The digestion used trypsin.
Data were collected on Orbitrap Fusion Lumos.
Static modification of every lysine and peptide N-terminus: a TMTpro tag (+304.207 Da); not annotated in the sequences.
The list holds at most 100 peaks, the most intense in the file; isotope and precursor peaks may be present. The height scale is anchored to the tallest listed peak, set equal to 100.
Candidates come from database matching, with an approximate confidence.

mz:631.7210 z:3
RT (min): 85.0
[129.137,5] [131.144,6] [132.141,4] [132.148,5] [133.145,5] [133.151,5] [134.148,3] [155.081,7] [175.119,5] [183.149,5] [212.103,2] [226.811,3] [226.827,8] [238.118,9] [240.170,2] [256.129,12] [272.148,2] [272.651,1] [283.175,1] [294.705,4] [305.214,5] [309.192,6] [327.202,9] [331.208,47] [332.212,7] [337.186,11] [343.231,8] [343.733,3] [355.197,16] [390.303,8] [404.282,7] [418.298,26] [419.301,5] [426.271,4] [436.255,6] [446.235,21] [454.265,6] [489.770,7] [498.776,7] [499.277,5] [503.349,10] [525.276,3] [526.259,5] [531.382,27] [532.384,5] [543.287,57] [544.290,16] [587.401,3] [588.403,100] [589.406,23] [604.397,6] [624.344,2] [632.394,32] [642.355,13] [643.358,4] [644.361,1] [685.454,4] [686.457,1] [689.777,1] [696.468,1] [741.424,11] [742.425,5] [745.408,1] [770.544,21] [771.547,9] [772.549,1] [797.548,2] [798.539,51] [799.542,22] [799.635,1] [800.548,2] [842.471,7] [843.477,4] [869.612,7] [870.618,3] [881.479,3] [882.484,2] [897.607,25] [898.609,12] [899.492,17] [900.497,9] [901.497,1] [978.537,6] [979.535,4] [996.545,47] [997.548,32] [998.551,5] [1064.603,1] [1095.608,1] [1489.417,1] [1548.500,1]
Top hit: LLGPIVPGTVVPN[+0.9840]GVR
P(correct): 99%
Mods: deamidation on N13 | Molecular formula: C81[13C]7H150N20[15N]2O23 | Monoisotopic mass: 1892.1420 Da | Mass error: -0.4 ppm | Intensity explained: 85% | Bond coverage: 14 of 15 | Observed mass: 1892.141 Da
Identified fragments: y1 +R at 175.119 | y3 +GV at 331.208 | y4 +N[+0.9840] at 446.235 | y5 +P at 543.287 | y5^2 at 272.148 | y6 +V at 642.355 | y7 +V at 741.424 | y8 +T at 842.471 | y9 +G at 899.492 | y10 +P at 996.545 | y10^2 at 498.776 | y11 +V at 1095.608 | b1 +L at 418.298 | b2 +L at 531.382 | b3 +G at 588.403 | b4 +P at 685.454 | b5 +I at 798.539 | b6 +V at 897.607 | y5-NH3 at 526.259 | y9-H2O at 881.479 | y10-H2O at 978.537 | y10-H2O^2 at 489.770 | a1 at 390.303 | a5 at 770.544 | a6 at 869.612 | int(GP) at 155.081 | int(PGT-H2O) at 238.118 | int(PGT) at 256.129 | int(VPGT) at 355.197 | int(PGTVV) at 454.265 | intact tag at 305.214 | tag reporter at 129.137 | tag reporter at 131.144 | tag reporter at 132.141 | tag reporter at 132.148 | tag reporter at 133.145 | tag reporter at 133.151 | tag reporter at 134.148 | y5^2 iso1 at 272.651 | y3 iso1 at 332.212 | b1 iso1 at 419.301 | y10^2 iso1 at 499.277 | b2 iso1 at 532.384 | y5 iso1 at 544.290 | b3 iso1 at 589.406 | y6 iso1 at 643.358 | y6 iso2 at 644.361 | b4 iso1 at 686.457 | y7 iso1 at 742.425 | a5 iso1 at 771.547 | a5 iso2 at 772.549 | b5 iso1 at 799.542 | b5 iso2 at 800.548 | y8 iso1 at 843.477 | a6 iso1 at 870.618 | y9-H2O iso1 at 882.484 | b6 iso1 at 898.609 | y9 iso1 at 900.497 | y9 iso2 at 901.497 | y10-H2O iso1 at 979.535 | y10 iso1 at 997.548 | y10 iso2 at 998.551